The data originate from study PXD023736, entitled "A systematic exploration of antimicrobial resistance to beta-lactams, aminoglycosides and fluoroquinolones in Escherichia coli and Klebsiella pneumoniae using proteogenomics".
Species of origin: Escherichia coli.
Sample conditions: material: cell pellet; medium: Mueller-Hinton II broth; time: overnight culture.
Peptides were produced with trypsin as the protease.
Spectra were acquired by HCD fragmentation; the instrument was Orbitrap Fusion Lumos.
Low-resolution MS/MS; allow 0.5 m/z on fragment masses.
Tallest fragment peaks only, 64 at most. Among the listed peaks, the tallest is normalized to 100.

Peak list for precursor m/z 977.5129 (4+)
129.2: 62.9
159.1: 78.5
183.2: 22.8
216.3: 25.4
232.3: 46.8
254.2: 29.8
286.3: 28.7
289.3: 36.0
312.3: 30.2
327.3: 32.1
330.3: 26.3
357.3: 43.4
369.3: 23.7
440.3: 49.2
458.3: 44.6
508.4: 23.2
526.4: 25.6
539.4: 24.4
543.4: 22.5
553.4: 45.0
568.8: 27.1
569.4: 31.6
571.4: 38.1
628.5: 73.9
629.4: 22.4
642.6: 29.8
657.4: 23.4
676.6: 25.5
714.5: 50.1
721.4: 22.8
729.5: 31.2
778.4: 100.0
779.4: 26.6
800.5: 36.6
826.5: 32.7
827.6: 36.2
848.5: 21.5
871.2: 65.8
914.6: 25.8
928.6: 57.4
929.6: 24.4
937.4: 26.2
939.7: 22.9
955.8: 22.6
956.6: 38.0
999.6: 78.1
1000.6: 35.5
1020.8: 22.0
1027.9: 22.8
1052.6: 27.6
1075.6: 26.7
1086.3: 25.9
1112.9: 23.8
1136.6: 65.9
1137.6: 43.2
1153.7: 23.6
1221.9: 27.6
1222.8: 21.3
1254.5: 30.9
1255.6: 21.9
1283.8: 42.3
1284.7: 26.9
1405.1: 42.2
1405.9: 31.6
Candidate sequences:
1) AGIDTIIAAGSKPGVIGDVMEGISVGTLFHAQ[+0.9840]ATPLENR | uncertain, 50%
2) AGIDTIIAAGSKPGVIGDVMEGISVGTLFHAQATPLENR at M+1 | outside chance, 20%
Deamidation and a 13C precursor both add about 1 Da.
Neutral mass: 3906.022 Da
Annotated peaks (top candidate):
289.3	y2 +NR
628.5	y5 +PLE
729.5	y6 +T
800.5	y7 +A
929.6	y8 +Q[+0.9840]
1000.6	y9 +A
1137.6	y10 +H
569.4	y10 2+
1284.7	y11 +F
956.6	y18 2+
937.4	y27 3+
129.2	b2 +AG
357.3	b4 +ID
458.3	b5 +T
571.4	b6 +I
286.3	b6 2+
826.5	b9 +IAA
676.6	b15 2+
440.3	b5-H2O
553.4	b6-H2O
543.4	a6
629.4	y5 isotope